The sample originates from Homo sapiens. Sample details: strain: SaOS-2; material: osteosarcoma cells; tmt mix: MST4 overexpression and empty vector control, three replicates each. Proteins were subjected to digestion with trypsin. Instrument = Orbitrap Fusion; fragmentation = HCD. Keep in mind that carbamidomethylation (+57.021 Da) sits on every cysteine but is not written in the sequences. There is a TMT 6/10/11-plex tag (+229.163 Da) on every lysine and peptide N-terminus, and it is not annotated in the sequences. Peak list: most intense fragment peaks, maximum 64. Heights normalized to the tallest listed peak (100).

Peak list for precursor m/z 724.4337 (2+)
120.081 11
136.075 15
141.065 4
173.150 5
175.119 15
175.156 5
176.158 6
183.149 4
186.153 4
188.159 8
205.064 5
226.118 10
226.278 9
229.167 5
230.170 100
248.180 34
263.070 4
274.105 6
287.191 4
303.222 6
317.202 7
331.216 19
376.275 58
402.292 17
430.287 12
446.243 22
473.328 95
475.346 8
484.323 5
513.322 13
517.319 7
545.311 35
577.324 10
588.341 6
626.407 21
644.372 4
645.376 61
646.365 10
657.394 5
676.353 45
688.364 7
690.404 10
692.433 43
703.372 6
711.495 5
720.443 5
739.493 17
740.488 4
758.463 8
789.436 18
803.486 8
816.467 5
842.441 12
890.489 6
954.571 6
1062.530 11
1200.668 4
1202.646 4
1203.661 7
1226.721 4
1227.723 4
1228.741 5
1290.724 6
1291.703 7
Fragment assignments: 376.275 = y1, 645.376 = y4, 758.463 = y5, 331.216 = b1, 430.287 = b2, 577.324 = b3, 690.404 = b4, 803.486 = b5, 513.322 = b3-CH4SO, 626.407 = b4-CH4SO, 739.493 = b5-CH4SO, 303.222 = a1, 402.292 = a2, 692.433 = prec-CH4SO^2+, 230.170 = tag ion
Leading candidate: TVM(ox)LIPGDK 99%
PTMs: oxidation on M3 | Molecular formula: C59[13C]8H116N12[15N]2O18S | Intensity explained: 43% | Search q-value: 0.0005 | Protein's organism: Homo sapiens | Precursor neutral mass: 1446.853 Da